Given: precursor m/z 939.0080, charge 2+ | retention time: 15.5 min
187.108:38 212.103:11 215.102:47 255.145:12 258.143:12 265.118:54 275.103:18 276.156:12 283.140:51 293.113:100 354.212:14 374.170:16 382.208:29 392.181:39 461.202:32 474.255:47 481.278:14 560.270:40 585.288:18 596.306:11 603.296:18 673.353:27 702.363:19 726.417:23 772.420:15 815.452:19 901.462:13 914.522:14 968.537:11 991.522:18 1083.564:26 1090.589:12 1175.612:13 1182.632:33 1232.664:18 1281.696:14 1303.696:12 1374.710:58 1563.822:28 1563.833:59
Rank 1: DVVPGGAVVDEIHSLIEK
Confidence: very likely, 90%
Chemical formula: C83H137N21O28
Calculated monoisotopic mass: 1875.9942 Da
Error: +3.9 ppm
Bond coverage: 8 of 17
Measured neutral mass: 1876.001 Da
Order not fixed by the main ion series: D1-V2, P4-A7, E11-I12, H13-I16, E17-K18
Marked peaks:
276.156: y2
726.417: y6
968.537: y8
1083.564: y9
1182.632: y10
1281.696: y11
1563.833: y15
215.102: b2
596.306: b7
258.143: y2-H2O
187.108: a2
212.103: internal PGG
283.140: internal PGGA
382.208: internal PGGAV
481.278: internal PGGAVV

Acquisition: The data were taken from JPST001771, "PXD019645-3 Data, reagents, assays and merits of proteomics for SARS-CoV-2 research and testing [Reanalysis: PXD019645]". Sample details: material: cells. Proteins were cut into peptides with trypsin. Data were collected on Orbitrap Fusion Lumos.